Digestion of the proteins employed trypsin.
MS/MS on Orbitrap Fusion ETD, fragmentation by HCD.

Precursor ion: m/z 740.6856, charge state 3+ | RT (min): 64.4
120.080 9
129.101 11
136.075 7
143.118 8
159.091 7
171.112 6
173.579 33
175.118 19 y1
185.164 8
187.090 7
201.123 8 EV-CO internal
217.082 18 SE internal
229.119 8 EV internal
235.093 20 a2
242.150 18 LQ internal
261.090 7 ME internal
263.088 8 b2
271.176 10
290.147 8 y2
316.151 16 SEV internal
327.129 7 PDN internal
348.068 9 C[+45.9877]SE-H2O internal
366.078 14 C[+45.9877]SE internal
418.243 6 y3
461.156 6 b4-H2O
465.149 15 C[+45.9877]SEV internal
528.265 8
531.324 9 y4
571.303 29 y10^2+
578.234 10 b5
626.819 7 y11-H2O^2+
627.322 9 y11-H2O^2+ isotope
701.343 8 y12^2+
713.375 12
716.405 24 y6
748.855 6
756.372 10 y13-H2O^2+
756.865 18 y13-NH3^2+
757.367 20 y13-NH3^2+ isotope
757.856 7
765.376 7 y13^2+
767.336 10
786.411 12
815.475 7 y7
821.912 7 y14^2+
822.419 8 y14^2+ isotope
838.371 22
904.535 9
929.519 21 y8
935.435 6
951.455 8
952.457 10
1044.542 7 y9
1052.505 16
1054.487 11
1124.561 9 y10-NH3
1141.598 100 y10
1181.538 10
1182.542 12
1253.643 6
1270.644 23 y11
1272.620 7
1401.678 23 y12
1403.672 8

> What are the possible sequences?
IC[+45.9877]SEVLQMEPDNVNALKDR 99%

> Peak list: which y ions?
y1, y2, y3, y4, y6, y7, y8, y9, y10, y11, y12, y13 and y14.

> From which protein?
DnaJ homolog subfamily C member 3 (Dnajc3, Q91YW3), residues 328 to 346.

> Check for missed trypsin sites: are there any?
1 missed: after K17.

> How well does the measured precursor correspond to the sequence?
Error in ppm: -1.6 (calculated m/z 740.6868).